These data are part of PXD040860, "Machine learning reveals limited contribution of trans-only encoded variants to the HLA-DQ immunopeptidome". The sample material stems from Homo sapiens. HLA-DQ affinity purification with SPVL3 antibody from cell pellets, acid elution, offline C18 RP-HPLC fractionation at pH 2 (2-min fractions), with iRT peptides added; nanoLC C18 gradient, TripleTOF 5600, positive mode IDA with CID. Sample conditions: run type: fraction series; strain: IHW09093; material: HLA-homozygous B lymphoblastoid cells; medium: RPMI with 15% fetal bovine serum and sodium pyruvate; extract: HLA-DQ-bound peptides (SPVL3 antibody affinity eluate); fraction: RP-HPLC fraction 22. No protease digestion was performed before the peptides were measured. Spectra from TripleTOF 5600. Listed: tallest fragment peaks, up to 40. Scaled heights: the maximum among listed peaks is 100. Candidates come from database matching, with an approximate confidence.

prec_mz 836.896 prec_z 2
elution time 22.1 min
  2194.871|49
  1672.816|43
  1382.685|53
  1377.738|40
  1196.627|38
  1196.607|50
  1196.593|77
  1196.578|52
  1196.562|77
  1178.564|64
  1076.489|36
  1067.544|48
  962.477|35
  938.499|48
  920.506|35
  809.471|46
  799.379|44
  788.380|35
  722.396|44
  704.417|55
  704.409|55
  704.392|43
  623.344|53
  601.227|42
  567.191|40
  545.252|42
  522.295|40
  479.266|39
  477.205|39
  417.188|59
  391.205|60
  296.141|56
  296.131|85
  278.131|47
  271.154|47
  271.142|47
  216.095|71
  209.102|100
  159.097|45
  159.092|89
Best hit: AHSILTVSEEEWNTG (confidence 99%)
Molecular formula: C72H109N19O27
Cleavages seen: 11 of 14
Neutral mass: 1671.777 Da
Order not fixed by the main ion series: A1-H2, N13-T14
Annotation: {"b2": 209.102, "imm(W)": 159.092, "b3": 296.131, "internal NT": 216.095, "b11-18": 1178.564, "b4-18": 391.205, "b7-18": 704.409, "b6": 623.344, "b12": 1382.685, "b11": 1196.578, "b10": 1067.544, "b9": 938.499, "b3-18": 278.131, "b8": 809.471, "b14^2+": 799.379, "b7": 722.396, "b5": 522.295, "y4": 477.205, "b9-18": 920.506}